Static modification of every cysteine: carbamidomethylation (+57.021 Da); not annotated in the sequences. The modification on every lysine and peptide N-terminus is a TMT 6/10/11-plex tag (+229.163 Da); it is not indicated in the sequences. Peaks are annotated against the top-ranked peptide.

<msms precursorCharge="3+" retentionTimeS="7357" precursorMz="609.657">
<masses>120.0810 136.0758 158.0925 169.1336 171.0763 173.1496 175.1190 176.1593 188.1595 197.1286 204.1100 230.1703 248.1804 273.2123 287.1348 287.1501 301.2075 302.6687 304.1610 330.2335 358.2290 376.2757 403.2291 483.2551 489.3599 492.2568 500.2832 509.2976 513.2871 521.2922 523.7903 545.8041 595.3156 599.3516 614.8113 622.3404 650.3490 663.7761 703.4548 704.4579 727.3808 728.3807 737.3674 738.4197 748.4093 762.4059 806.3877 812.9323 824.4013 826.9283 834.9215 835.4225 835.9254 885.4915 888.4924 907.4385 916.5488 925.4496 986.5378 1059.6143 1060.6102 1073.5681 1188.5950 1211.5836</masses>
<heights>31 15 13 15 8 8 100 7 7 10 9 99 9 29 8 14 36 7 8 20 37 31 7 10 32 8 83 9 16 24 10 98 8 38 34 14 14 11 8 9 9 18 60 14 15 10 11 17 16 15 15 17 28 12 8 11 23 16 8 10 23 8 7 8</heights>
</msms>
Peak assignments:
y1 +R 175.1190
y2 +E 304.1610
y3 +V 403.2291
y4 +P 500.2832
y5 +V 599.3516
y9(2+) 545.8041
b1 +Q 358.2290
b2 +Y 521.2922
b3 +T 622.3404
b4 +D 737.3674
b5 +S 824.4013
b6 +T 925.4496
b8(2+) +FR 614.8113
b11(2+) +VPV 762.4059
b12(2+) +E 826.9283
y1-17 158.0925
y2-17 287.1348
y4-17 483.2551
y6-17 738.4197
y7-17 885.4915
y8-17 986.5378
y9-17 1073.5681
y10-17 1188.5950
b5-18 806.3877
b6-18 907.4385
b8-17 1211.5836
a1 330.2335
int. VP-28 169.1336
int. VP 197.1286
int. STFR 492.2568
immonium F 120.0810
immonium Y 136.0758
cleaved tag 230.1703
Top hit: QYTDSTFRVPVER, probability 0.99
PTMs: only the fixed ones
Chemical formula: C78[13C]4H128N21[15N]O25
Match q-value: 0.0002
Source protein: Ceruloplasmin (CP, P00450)
Species: Homo sapiens
Observed mass: 1825.949 Da
Stretches of unproven order: F7-R8

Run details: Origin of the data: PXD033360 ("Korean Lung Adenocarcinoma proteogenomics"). In terms of species, the sample is from Homo sapiens. Sample conditions: material: lung tissue; clinical group: never-smoker lung adenocarcinoma without EGFR or ALK alteration; extract: tryptic peptides, high-pH reversed-phase fraction, global proteome; fraction: 10. Protease for the digest: trypsin. Acquisition details: instrument Q Exactive, fragmentation HCD.